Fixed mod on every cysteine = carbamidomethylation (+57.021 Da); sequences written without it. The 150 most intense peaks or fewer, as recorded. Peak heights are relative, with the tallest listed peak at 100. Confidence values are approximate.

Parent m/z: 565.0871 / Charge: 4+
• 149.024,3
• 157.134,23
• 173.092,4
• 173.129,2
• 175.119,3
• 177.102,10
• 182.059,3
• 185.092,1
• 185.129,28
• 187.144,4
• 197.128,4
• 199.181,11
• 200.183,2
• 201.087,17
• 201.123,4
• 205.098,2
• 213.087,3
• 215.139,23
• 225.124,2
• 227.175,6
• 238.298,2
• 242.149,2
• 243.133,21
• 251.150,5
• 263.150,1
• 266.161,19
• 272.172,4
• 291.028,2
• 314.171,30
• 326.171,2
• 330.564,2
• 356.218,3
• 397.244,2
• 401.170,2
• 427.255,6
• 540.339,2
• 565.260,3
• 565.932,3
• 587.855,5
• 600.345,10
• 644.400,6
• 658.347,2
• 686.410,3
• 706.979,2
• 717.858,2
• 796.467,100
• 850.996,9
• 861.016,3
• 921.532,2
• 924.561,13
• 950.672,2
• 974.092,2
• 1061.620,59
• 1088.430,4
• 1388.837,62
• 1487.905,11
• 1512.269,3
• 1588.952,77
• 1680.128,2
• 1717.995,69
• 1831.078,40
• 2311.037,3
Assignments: y1 +R = 175.12 | y2 +P = 272.17 | y5 +SLQ = 600.35 | y7 +PV = 796.47 | y8 +K = 924.56 | y9 +H = 1061.62 | y10(2+) +I = 587.86 | y11(2+) +L = 644.40 | y12 +T = 1388.84 | y13 +V = 1487.91 | y14 +T = 1588.95 | y15 +E = 1718.00 | y16 +L = 1831.08 | b2 +IA = 185.13 | b3 +E = 314.17 | b4 +L = 427.26 | b5 +L = 540.34 | y12-NH3(2+) = 686.41 | a2 = 157.13 | int(AE-CO) = 173.09 | int(TV-CO) = 173.13 | int(TL-CO) = 187.14 | int(PV) = 197.13 | int(LL-CO) = 199.18 | int(AE) = 201.09 | int(TV) = 201.12 | int(TL) = 215.14 | int(EL-H2O) = 225.12 | int(LL) = 227.18 | int(LQ) = 242.15 | int(EL) = 243.13 | int(IH) = 251.15 | int(HK) = 266.16 | int(ELL) = 356.22 | int(PVSL) = 397.24 | int(LL-CO) M+1 = 200.18
Candidate: IAELLETVTLIHKPVSLQPR
Confidence: very high, 99%
Competing matches: none found
Molecular formula: C103H177N27O29 | Monoisotopic mass: 2256.3206 Da | Precursor error: -0.6 ppm | Share of listed intensity explained: 90% | Bonds covered: 15 of 19 | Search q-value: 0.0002 | Source protein: Ubiquitin carboxyl-terminal hydrolase 10 (Usp10, P52479) | Position in protein: 390-409 | Observed mass: 2256.319 Da | Order not fixed by the main ion series: I1-A2, P14-V15, S16-Q18

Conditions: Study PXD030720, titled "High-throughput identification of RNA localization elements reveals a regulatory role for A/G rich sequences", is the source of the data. Organism(s): Mus musculus. Experimental condition: material: RNA pull-down eluate from differentiated neuronal cell lysate; extract: desthiobiotinylated RNA affinity purification. The proteins were cleaved with trypsin. Measurements were performed with Q Exactive HF as the instrument. Processing: isotope clusters collapsed and converted to charge 1; other peaks left as measured.